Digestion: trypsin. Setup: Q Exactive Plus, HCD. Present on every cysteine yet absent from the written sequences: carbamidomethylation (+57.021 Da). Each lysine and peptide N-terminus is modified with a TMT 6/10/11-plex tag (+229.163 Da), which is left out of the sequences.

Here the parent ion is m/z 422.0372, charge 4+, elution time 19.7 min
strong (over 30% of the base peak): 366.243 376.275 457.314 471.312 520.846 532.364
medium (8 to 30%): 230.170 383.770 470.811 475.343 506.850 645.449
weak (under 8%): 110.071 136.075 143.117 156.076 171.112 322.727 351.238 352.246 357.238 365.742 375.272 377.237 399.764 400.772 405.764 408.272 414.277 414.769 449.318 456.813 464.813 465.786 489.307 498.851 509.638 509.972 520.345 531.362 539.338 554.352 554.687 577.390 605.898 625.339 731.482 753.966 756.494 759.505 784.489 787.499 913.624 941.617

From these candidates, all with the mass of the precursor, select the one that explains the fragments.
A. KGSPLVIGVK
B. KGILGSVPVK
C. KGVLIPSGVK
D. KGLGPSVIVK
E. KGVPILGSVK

Select A (KGSPLVIGVK).

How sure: secure
Matched peaks: 143.117 (int(IG-CO)), 171.112 (int(IG)), 230.170 (cleaved tag), 322.727 (b2^2), 357.238 (b3-H2O^2), 366.243 (b3^2), 376.275 (y1), 405.764 (b4-H2O^2), 414.769 (b4^2), 471.312 (b5^2), 475.343 (y2), 520.846 (b6^2), 532.364 (y3), 577.390 (b7^2), 605.898 (b8^2), 645.449 (y4), 731.482 (b3), 913.624 (a5), 941.617 (b5)